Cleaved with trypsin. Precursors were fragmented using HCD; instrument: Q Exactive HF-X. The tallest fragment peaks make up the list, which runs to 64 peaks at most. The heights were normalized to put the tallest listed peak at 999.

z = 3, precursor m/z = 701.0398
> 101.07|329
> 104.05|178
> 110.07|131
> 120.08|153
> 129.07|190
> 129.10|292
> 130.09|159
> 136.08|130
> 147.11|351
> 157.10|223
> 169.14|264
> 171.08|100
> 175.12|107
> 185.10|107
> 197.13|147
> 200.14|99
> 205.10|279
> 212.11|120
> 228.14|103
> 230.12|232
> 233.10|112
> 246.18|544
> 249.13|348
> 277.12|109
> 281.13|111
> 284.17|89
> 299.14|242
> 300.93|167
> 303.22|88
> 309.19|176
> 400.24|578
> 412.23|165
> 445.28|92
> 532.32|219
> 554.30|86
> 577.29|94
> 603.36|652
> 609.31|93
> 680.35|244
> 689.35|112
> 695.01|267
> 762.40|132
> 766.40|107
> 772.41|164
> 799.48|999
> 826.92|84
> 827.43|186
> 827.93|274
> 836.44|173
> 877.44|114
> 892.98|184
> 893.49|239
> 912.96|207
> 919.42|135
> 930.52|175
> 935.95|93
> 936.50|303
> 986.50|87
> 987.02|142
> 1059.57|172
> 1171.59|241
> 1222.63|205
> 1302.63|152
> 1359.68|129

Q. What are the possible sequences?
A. GATSLQAIHYEMPVASAQVK
Confidence: high, 99%

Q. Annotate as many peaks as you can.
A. y1+ 147.11 | y2+ 246.18 | y4+ 445.28 | y5+ 532.32 | y6+ 603.36 | y8+ 799.48 | y8++ 400.24 | y9+ 930.52 | y10+ 1059.57 | y11+ 1222.63 | y12+ 1359.68 | y12++ 680.35 | y14++ 772.41 | y15++ 836.44 | y16++ 892.98 | y17++ 936.50 | y18++ 987.02 | b2+ 129.07 | b3+ 230.12 | b11+ 1171.59 | b12+ 1302.63 | y1-H2O+ 129.10 | y1-NH3+ 130.09 | y15-H2O++ 827.43 | y15-NH3++ 827.93 | b3-H2O+ 212.11 | b4-H2O+ 299.14 | b5-H2O+ 412.23 | b11-H2O++ 577.29 | a2+ 101.07 | int PV-CO 169.14 | int PV 197.13 | int QV-CO 200.14 | int QV 228.14 | int PVASAQ 554.30 | Imm-M 104.05 | Imm-H 110.07 | Imm-Y 136.08 | y16++ M+1 893.49

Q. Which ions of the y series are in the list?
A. y1, y2, y4, y5, y6, y8, y9, y10, y11, y12, y14, y15, y16, y17 and y18.

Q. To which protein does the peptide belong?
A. 3-phosphoshikimate 1-carboxyvinyltransferase (aroA, A0A7Z8CZ86, Carnobacterium divergens), residues 151 to 170.